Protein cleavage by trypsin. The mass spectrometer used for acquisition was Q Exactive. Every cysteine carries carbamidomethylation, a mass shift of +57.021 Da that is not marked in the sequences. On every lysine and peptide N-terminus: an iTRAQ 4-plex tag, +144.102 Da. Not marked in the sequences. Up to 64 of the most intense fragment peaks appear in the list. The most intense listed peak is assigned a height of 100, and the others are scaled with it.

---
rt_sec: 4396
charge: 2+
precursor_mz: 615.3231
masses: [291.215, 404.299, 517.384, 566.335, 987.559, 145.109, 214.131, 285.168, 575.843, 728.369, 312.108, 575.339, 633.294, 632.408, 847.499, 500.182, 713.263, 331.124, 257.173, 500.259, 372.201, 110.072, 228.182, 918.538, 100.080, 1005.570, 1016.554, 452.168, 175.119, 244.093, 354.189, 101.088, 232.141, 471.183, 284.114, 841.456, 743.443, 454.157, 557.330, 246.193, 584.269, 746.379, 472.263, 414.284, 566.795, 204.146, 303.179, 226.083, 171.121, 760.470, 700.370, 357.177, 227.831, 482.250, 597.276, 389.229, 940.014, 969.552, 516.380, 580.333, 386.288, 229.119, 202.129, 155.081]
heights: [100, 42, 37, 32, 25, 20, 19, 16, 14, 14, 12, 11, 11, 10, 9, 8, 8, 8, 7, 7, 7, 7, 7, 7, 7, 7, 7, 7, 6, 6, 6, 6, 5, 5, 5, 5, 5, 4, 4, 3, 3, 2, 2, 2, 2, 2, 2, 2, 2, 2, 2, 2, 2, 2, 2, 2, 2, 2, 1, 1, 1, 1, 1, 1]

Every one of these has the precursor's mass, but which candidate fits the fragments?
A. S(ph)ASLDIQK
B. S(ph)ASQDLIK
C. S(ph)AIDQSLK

Option B. The b and y ions that match come to 5 for A, 9 for B and 5 for C.

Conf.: 99%
Fragment matches: 291.215 [y1], 404.299 [y2], 517.384 [y3], 566.335 [precursor-H3PO4++], 145.109 [tag ion], 285.168 [b2-H3PO4], 728.369 [b6-H3PO4], 312.108 [b1], 632.408 [y4], 847.499 [y6], 713.263 [b5], 331.124 [internal-SQD], 500.259 [b4-H3PO4], 372.201 [b3-H3PO4], 918.538 [y7], 452.168 [b3-H2O], 244.093 [internal-QD], 284.114 [a1], 841.456 [b7-H3PO4], 743.443 [y5-NH3], 760.470 [y5], 357.177 [internal-QDL], 386.288 [y2-H2O], 229.119 [internal-DL]